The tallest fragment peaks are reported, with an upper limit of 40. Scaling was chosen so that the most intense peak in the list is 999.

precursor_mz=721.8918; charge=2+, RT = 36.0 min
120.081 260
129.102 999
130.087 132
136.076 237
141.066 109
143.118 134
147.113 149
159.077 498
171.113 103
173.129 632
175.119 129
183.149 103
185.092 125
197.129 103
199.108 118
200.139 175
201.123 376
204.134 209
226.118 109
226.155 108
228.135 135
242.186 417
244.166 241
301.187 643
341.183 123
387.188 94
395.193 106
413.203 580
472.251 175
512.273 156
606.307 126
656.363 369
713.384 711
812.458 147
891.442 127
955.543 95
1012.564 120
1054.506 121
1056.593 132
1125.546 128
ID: unassigned
Neutral mass: 1441.769 Da

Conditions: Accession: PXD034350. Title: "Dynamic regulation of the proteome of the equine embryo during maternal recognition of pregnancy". Source organism: Equus caballus. Sample conditions: material: embryo (conceptus). Peptides were generated by digestion with trypsin. The instrument was Q Exactive HF, and the fragmentation method was HCD.